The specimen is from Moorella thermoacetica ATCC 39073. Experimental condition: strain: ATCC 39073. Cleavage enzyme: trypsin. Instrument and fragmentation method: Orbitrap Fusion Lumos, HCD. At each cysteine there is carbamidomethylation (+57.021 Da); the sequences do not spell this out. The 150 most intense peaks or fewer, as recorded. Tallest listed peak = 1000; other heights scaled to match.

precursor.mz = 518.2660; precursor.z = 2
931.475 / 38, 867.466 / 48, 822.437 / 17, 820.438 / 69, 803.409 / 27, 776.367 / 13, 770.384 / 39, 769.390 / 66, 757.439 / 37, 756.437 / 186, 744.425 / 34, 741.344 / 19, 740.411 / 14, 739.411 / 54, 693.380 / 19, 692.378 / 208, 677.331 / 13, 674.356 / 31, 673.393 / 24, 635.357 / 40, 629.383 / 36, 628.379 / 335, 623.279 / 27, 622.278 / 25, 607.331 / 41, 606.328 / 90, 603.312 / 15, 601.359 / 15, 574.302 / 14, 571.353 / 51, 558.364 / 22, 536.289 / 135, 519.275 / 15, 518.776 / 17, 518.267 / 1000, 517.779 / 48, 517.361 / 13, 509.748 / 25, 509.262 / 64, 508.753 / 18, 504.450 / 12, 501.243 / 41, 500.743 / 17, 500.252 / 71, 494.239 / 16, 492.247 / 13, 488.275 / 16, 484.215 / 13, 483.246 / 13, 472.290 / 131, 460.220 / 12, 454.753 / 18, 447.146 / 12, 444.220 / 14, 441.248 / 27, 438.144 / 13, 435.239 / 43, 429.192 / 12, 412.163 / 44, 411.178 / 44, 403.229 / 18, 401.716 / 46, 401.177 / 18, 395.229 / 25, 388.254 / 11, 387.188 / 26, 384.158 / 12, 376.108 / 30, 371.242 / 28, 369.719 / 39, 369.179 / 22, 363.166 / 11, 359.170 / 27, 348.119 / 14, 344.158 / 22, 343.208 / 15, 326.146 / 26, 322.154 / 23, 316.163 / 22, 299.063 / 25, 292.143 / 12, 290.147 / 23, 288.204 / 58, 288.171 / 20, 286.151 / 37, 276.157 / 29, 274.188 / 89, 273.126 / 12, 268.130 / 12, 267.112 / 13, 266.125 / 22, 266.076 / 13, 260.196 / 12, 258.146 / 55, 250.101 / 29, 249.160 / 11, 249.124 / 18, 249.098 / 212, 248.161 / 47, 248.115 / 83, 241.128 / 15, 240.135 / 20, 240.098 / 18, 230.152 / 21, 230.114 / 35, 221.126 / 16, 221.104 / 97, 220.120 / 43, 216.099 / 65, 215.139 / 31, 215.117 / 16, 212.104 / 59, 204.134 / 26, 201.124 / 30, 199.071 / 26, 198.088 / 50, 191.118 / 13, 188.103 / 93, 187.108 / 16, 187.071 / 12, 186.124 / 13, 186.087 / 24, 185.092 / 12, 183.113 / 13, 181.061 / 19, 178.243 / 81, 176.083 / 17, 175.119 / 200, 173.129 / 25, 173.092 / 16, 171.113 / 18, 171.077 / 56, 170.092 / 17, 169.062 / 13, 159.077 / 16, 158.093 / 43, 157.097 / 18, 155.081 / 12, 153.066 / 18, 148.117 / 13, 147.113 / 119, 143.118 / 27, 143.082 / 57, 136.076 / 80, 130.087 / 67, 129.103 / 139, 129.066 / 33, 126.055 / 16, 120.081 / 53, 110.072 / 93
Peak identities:
y1-NH3: 158.09
y1: 175.12
a2: 188.10
b2-H2O: 198.09
b2-NH3: 199.07
b2: 216.10
internal GVT-H2O: 240.14
internal GVT: 258.15
a3: 316.16
y2: 322.15
b3-H2O: 326.15
b3: 344.16
y3-CH4SO: 371.24
b4: 401.18
y7-H2O++: 401.72
y3: 435.24
y4-CH4SO: 472.29
b5: 500.25
parent-H2O++: 509.26
parent++: 518.27
y4: 536.29
y6-CH4SO: 628.38
y6-CH4SO 13C: 629.38
y5: 635.36
y6: 692.38
y6 13C: 693.38
y7-CH4SO: 756.44
y7-CH4SO 13C: 757.44
y7-NH3: 803.41
y7: 820.44
Suggested sequence: NTQGVTLM[Oxidation]R
Confidence in the match: 99%
Modifications: oxidation on M8 | Calculated mass: 1034.5179 Da | Share of listed intensity explained: 46% | Bond coverage: 7 of 8 | Measured neutral mass: 1034.517 Da | Order taken from the database: N1-T2
Likely co-fragmented peptide: QHYPNFTK (2+, m/z 517.76): y1 147.11, y2 248.16, b2 266.13, y3 395.23, b3 429.19, y5 606.33, y6 769.39